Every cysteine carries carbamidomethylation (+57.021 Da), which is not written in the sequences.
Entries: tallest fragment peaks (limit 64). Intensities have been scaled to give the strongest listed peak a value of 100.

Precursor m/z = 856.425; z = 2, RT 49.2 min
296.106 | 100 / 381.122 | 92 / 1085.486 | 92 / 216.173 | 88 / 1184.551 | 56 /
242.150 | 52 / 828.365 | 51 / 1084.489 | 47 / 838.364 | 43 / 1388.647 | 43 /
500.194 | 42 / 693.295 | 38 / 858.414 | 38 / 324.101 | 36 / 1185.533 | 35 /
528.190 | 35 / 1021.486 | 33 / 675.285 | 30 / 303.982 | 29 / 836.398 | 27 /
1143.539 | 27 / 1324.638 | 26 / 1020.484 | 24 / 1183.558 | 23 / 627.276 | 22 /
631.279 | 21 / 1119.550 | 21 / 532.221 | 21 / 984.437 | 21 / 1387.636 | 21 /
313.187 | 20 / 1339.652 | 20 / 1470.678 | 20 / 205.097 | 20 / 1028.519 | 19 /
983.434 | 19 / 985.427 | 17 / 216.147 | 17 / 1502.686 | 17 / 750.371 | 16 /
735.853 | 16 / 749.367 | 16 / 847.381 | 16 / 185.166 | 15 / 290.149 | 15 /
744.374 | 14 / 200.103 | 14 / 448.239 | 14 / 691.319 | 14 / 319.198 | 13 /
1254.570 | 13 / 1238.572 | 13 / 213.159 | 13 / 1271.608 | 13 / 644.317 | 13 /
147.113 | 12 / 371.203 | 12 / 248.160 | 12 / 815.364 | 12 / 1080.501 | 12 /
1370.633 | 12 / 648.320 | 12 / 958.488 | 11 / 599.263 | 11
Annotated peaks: no ion series assigned
ID: unassigned
Measured neutral mass: 1710.835 Da

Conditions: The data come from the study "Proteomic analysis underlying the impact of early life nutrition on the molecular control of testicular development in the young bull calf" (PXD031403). The sample was sourced from Bos taurus. Sample conditions: material: testes parenchyma. The sample was digested using trypsin. MS2 spectra: HCD, acquired on Q Exactive.